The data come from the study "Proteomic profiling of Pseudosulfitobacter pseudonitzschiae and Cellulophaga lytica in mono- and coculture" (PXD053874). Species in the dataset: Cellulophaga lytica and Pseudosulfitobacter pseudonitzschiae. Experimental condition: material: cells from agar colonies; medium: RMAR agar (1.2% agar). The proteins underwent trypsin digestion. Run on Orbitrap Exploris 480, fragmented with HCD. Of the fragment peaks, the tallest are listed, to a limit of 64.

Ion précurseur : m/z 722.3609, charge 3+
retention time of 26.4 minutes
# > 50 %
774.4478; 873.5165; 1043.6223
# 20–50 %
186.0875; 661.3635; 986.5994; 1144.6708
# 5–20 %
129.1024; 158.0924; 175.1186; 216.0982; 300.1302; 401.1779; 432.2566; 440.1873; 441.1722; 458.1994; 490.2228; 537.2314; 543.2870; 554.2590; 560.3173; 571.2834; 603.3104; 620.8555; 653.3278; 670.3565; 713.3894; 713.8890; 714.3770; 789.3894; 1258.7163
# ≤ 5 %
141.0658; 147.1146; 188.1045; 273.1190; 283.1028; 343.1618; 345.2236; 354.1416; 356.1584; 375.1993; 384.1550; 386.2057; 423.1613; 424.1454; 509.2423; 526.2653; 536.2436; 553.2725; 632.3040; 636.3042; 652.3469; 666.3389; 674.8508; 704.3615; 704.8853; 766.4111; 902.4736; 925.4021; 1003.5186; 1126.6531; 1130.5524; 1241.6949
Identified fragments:
* 175.1186 = y_1
* 375.1993 = y_3
* 188.1045 = y_3++
* 490.2228 = y_4
* 603.3104 = y_5
* 789.3894 = y_6
* 902.4736 = y_7
* 1130.5524 = y_10
* 632.3040 = b_13++
* 158.0924 = y_1-NH3
* 216.0982 = a_3
Peptide candidates:
1. ADGTKFGKTEGGNIWLDAER, 90%
PTMs: none
Formula: C94H145N27O32
Mass error: +2.8 ppm
Intensity explained: 12%
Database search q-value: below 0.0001
Species: Cellulophaga lytica
Observed mass: 2164.061 Da
Order not shown by the fragments: A1-E10, G11-N13, A18-E19
Probable co-eluting peptide: NANTGIVLTQSGLR, charge 2, m/z 722.40; its peaks: b_2 186.0875, b_3 300.1302, y_3 345.2236, b_4 401.1779, y_4 432.2566, b_5 458.1994, y_5 560.3173, b_6 571.2834, y_6 661.3635, b_7 670.3565, y_7 774.4478, y_8 873.5165, y_9 986.5994, y_10 1043.6223, y_11 1144.6708, y_12 1258.7163